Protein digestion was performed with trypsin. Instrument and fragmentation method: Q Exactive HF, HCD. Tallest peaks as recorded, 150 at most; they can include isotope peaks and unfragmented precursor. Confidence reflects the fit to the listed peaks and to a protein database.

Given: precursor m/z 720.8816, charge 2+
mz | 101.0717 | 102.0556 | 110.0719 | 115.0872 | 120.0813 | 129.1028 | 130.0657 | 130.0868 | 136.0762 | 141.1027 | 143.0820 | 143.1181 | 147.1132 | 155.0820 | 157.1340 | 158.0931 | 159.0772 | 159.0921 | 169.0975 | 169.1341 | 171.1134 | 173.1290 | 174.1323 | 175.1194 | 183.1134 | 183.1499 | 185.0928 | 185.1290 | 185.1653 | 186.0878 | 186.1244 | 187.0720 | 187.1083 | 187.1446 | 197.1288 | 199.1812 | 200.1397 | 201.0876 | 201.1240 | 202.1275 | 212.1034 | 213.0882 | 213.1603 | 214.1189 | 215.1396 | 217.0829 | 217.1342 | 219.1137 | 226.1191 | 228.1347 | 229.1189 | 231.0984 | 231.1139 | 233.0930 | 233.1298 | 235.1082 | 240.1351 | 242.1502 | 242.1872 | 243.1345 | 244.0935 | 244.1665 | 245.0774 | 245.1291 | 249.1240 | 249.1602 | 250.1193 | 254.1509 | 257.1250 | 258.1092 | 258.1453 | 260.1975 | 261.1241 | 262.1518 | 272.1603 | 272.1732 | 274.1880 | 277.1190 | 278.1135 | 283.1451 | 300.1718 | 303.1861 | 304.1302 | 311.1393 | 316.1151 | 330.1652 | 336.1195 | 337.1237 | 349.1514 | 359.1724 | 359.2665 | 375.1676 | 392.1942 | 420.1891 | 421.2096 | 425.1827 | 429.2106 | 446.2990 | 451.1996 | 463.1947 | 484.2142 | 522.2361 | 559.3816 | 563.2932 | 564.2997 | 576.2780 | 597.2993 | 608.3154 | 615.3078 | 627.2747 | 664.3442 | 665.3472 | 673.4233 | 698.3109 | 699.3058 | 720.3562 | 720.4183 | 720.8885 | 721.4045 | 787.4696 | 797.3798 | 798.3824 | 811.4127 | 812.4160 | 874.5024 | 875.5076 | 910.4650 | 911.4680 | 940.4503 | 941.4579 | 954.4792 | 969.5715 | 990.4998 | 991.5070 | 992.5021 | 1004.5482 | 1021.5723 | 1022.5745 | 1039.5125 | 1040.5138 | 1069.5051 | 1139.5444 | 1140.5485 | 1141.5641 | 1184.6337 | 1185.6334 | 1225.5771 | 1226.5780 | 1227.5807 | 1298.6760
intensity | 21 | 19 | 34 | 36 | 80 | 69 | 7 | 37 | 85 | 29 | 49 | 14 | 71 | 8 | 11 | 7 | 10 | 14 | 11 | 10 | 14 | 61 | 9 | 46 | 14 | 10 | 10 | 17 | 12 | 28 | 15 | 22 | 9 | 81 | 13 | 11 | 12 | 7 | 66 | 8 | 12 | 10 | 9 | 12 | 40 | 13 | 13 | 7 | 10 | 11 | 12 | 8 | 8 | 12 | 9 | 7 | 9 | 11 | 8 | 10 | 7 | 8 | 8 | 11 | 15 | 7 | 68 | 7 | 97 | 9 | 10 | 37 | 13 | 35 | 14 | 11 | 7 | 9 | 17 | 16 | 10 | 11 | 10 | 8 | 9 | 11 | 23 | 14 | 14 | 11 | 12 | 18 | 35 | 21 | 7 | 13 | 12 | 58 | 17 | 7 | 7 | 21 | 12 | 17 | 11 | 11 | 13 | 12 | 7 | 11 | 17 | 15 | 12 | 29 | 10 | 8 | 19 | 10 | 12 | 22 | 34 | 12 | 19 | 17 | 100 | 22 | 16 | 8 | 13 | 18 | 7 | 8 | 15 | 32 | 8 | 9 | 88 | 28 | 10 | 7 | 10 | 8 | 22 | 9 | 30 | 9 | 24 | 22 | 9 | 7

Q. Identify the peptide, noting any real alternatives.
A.
  AANYFSNNISVIK 0.99

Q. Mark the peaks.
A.
115.0872  a2
120.0813  immonium F
129.1028  y1-H2O
130.0868  y1-NH3
136.0762  immonium Y
143.0820  b2
147.1132  y1
242.1872  y2-H2O
257.1250  b3
260.1975  y2
349.1514  int. ANY
359.2665  y3
392.1942  a4
420.1891  b4
425.1827  int. NYF
429.2106  int. SNNI
446.2990  y4
463.1947  int. FSNN
559.3816  y5
673.4233  y6
787.4696  y7
874.5024  y8
875.5076  y8 isotope
1004.5482  y9-NH3
1021.5723  y9
1022.5745  y9 isotope
1184.6337  y10
1185.6334  y10 isotope
1298.6760  y11

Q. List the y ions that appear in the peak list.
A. y1, y2, y3, y4, y5, y6, y7, y8, y9, y10 and y11.

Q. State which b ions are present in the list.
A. b2, b3 and b4.